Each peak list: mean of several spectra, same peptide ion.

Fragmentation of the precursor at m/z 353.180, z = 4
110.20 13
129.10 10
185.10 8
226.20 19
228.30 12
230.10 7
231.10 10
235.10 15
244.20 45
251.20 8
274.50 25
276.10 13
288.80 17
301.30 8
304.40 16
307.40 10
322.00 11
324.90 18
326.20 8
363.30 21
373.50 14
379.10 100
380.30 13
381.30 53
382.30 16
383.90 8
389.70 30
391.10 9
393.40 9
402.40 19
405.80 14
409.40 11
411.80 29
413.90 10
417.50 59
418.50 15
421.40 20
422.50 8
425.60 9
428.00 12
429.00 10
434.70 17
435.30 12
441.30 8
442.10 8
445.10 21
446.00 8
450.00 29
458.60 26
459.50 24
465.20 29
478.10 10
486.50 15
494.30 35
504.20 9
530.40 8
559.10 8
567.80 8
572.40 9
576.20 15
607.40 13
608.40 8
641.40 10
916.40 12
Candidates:
- C[+57.0215]DYHLNLIHPK (prob. 0.99)
Molecular formula: C63H96N18O17S | Calculated monoisotopic mass: 1408.6922 Da | Taxon: Escherichia coli | Order not shown by the fragments: C1-D2, L5-N6, P10-K11
Peaks accounted for: 110.20 -> immonium H, 129.10 -> y1-H2O, 226.20 -> y2-H2O, 244.20 -> y2, 276.10 -> b2, 288.80 -> b4^2, 304.40 -> y5^2, 363.30 -> y3-H2O, 379.10 -> y9^3, 381.30 -> y3, 382.30 -> y3 iso1, 389.70 -> b9^3, 402.40 -> b6^2, 417.50 -> y10^3 or y7^2, 458.60 -> b7^2, 486.50 -> y8^2, 494.30 -> y4, 567.80 -> y9^2, 576.20 -> b4, 607.40 -> y5, 916.40 -> b7

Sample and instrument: Sample source (organism): Escherichia coli. Fragmentation used: CID. Expect fragment mass errors of up to 0.5 m/z.